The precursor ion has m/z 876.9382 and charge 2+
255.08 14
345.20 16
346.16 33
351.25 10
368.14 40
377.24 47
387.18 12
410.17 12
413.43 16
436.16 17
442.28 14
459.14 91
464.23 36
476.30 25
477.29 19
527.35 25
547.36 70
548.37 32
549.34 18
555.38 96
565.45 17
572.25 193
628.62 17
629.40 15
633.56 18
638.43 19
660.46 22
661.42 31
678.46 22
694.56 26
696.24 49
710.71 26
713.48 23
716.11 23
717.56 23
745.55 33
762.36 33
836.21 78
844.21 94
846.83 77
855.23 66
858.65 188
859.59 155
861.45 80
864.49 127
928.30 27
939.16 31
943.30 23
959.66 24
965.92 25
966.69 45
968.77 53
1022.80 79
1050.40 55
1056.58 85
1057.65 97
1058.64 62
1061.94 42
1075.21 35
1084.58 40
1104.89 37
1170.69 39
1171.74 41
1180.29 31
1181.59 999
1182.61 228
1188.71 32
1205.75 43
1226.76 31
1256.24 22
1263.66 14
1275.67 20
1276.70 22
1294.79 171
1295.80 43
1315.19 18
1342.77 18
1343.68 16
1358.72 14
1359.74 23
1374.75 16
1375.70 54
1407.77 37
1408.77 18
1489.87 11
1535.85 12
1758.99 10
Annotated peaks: y7 717.56, y8 864.49, y10 1084.58, y11 1181.59, y12 1294.79, y13 1407.77, b3 346.16, b4 459.14, b5 572.25, y12-H2O 1276.70, b5-NH3 555.38, a8 861.45, y11 iso1 1182.61, y12 iso1 1295.80, y13 iso1 1408.77
Best hit: NAC(cam)IIPGYM(ox)VEGTLAK (confidence 90%)
Calculated mass: 1751.8586 Da
Share of listed intensity explained: 45%
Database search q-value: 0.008
Observed mass: 1751.862 Da

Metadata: The sample was obtained from Arabidopsis thaliana. The peptides result from digestion with trypsin. Instrument of acquisition: LTQ Orbitrap Velos. The fragment scans are low resolution (about ±0.5 m/z).